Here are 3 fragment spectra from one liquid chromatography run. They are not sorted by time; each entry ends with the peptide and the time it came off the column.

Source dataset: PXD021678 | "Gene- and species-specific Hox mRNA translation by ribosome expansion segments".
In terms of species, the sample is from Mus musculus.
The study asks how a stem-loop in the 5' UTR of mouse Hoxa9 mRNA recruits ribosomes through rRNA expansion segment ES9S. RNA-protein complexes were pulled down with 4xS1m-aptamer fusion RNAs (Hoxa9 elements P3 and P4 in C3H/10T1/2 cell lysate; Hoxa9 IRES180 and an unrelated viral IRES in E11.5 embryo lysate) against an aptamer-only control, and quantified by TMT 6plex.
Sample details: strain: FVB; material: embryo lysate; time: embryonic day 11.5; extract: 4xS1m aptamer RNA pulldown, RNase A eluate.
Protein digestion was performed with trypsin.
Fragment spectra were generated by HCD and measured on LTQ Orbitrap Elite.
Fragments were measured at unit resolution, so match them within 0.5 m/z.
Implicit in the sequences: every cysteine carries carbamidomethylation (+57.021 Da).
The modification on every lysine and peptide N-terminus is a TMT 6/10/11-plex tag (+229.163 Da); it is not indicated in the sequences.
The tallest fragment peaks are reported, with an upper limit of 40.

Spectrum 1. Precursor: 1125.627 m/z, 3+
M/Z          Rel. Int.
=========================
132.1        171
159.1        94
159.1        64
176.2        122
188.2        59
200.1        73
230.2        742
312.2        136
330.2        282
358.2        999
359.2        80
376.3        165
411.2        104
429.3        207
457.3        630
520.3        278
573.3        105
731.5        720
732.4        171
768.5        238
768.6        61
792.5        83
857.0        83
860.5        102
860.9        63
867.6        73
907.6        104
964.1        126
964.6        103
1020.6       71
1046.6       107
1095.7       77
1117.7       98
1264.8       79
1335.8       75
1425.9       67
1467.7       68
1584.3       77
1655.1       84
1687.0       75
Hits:
1. QVPVDVVEMKETIIAFAWEPNGSK | near certain, 99%
Peak labels: 159.1 [immonium W], 330.2 [a1], 358.2 [b1], 376.3 [y1], 429.3 [a2], 457.3 [b2], 520.3 [y3], 731.5 [y5], 732.4 [y5 M+1], 768.5 [b5], 792.5 [b10 2+], 857.0 [b11 2+], 860.5 [y6], 867.6 [b6], 907.6 [b12 2+], 964.1 [b13 2+], 1020.6 [b14 2+], 1046.6 [y7], 1095.7 [b8], 1117.7 [y8], 1264.8 [y9], 1335.8 [y10]
Retention time: 187.6 min

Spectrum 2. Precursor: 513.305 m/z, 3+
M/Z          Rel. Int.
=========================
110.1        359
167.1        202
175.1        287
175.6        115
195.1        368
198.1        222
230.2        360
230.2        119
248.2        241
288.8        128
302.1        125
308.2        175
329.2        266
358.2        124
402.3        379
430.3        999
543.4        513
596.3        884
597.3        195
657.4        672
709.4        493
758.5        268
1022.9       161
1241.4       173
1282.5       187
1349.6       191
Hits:
1. VTINTAIGHINR | near certain, 99%
Peak labels: 110.1 [immonium H], 175.1 [y1], 329.2 [b1], 402.3 [y3], 430.3 [b2], 543.4 [b3], 596.3 [y5], 597.3 [y5 M+1], 657.4 [b4], 709.4 [y6], 758.5 [b5]
Retention time: 119.1 min

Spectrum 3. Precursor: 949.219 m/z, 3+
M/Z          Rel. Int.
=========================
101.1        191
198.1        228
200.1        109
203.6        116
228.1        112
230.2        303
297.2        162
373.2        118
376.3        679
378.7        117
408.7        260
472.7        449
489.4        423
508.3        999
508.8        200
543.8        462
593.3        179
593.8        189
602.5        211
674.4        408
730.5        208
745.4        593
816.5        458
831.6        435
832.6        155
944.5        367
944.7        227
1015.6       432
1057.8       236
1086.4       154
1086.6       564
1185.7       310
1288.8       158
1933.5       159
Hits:
1. VETDAAQAAVQSAFAVLLTQLIK | near certain, 99%
Peak labels: 373.2 [b5 2+], 376.3 [y1], 408.7 [b6 2+], 472.7 [b7 2+ or y6 2+], 489.4 [y2], 508.3 [b8 2+], 543.8 [b9 2+], 593.3 [b10 2+], 602.5 [y3], 674.4 [b4], 730.5 [y4], 745.4 [b5], 816.5 [b6], 831.6 [y5], 832.6 [y5 M+1], 944.5 [b7], 944.7 [y6], 1015.6 [b8], 1057.8 [y7], 1086.4 [y19 2+ or b9], 1185.7 [b10]
Retention time: 189.4 min